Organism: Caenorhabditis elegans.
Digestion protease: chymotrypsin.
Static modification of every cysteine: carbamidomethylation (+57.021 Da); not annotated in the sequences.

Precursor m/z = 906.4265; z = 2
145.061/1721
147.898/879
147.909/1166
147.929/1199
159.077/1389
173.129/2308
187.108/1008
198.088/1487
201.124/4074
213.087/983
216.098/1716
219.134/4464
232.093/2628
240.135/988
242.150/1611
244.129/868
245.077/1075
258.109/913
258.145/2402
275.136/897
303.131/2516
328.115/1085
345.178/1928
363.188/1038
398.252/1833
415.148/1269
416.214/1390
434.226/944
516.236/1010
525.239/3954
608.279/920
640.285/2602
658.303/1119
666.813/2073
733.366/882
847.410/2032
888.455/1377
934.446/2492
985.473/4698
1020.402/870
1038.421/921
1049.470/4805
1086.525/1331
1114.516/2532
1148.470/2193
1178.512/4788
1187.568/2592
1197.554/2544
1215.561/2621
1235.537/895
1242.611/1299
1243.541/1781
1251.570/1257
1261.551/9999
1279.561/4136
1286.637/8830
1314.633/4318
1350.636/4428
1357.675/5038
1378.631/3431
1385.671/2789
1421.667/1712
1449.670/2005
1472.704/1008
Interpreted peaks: [(219.134, "y2 +SL"), (363.188, "y4 +SG"), (434.226, "y5 +A"), (242.150, "b2 +IQ"), (398.252, "b3 +R"), (733.366, "b6 +SM(+15.99)T"), (847.410, "b7 +N"), (934.446, "b8 +S"), (1049.470, "b9 +D"), (525.239, "b9^2"), (1178.512, "b10 +E"), (1279.561, "b11 +T"), (640.285, "b11^2"), (1378.631, "b12 +V"), (1449.670, "b13 +A"), (201.124, "y2-18"), (258.145, "y3-18"), (345.178, "y4-18"), (416.214, "y5-18"), (985.473, "b9-64"), (516.236, "b9-18^2"), (1114.516, "b10-64"), (1215.561, "b11-64"), (1261.551, "b11-18"), (1314.633, "b12-64"), (1385.671, "b13-64"), (1472.704, "b14-64"), (1251.570, "a11"), (1350.636, "a12"), (1421.667, "a13"), (145.061, "internal SG"), (159.077, "internal AS"), (198.088, "internal TN-18"), (216.098, "internal TN"), (232.093, "internal SGS"), (245.077, "internal DE"), (303.131, "internal TNS")]
First choice: IQRSM(+15.99)TNSDETVASGSL
Match probability: 99%
Chemical formula: C71H122N22O31S | Theoretical neutral mass: 1810.8367 Da | Error: +1.0 ppm | Intensity explained: 68% | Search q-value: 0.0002 | Protein: Uncharacterized protein R144.12 (R144.12, Q629J5) | Location: 93-109 | Taxon: Caenorhabditis elegans | Neutral mass: 1810.838 Da | Cleavage: one end was not made by the enzyme